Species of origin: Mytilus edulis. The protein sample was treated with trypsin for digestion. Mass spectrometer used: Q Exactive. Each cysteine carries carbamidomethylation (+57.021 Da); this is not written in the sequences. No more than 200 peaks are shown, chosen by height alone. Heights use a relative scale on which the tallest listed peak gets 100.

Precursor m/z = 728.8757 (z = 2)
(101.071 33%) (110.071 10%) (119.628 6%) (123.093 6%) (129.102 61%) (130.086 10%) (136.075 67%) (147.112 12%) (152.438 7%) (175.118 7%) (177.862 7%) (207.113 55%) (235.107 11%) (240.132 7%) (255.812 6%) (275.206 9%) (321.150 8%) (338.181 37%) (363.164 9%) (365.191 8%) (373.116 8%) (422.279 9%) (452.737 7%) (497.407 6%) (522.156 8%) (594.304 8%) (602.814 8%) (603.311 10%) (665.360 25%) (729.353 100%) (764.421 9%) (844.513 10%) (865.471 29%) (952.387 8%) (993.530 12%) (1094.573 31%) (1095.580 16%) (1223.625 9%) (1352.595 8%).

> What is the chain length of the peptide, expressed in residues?
12 residues.

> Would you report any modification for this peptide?
No reportable modification.

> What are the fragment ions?
y1 +K at 147.112; y2 +K at 275.206; y3 +F at 422.279; y5 +NE at 665.360; y6 +V at 764.421; y7 +T at 865.471; y8 +Q at 993.530; y9 +T at 1094.573; b2 +AY at 235.107; b3 +Q at 363.164; y1-H2O at 129.102; y1-NH3 at 130.086; y10-H2O++ at 602.814; y10-NH3++ at 603.311; a2 at 207.113; imm Q at 101.071; imm Y at 136.075; y9 M+1 at 1095.580

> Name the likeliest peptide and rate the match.
AYQTQTVNEFKK
Est. probability: 99%

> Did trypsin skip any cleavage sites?
1, located after K11.

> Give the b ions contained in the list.
b2 and b3.